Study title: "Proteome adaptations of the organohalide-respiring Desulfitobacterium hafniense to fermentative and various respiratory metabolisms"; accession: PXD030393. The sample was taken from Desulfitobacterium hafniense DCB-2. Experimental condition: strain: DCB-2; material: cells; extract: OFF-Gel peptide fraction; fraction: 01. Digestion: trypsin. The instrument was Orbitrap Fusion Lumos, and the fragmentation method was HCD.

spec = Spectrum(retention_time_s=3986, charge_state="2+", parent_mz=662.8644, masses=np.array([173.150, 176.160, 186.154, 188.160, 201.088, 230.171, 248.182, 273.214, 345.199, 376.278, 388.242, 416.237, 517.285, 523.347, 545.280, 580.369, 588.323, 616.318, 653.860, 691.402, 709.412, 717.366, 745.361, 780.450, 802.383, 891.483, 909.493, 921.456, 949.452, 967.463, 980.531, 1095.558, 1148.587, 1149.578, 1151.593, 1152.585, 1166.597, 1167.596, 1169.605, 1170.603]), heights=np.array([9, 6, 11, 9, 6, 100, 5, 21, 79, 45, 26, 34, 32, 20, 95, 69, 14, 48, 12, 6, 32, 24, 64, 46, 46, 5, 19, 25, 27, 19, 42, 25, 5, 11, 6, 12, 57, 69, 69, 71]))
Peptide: [TMT6plex]-DAEAEGFK[TMT6plex], probability 99%
Mods: a TMT 6/10/11-plex tag on the N-terminus and a TMT 6/10/11-plex tag on K8 | Precursor error: +5.0 ppm | Matched intensity: 69% | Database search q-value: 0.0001 | Source protein: Rubrerythrin (Dhaf_2235, B8FSQ7) | Residues: 309-316 | Organism: Desulfitobacterium hafniense | Neutral mass: 1323.714 Da | Residues whose order the peaks leave open: none
Ion assignments: int. AE (201.088) | whole tag (230.171) | b1+ (345.199) | y1+ (376.278) | a2+ (388.242) | b2+ (416.237) | a3+ (517.285) | y2+ (523.347) | b3+ (545.280) | y3+ (580.369) | a4+ (588.323) | b4+ (616.318) | parent-H2O++ (653.860) | y4-H2O+ (691.402) | y4+ (709.412) | a5+ (717.366) | b5+ (745.361) | y5+ (780.450) | b6+ (802.383) | y6-H2O+ (891.483) | y6+ (909.493) | a7+ (921.456) | b7+ (949.452) | y7+ (980.531)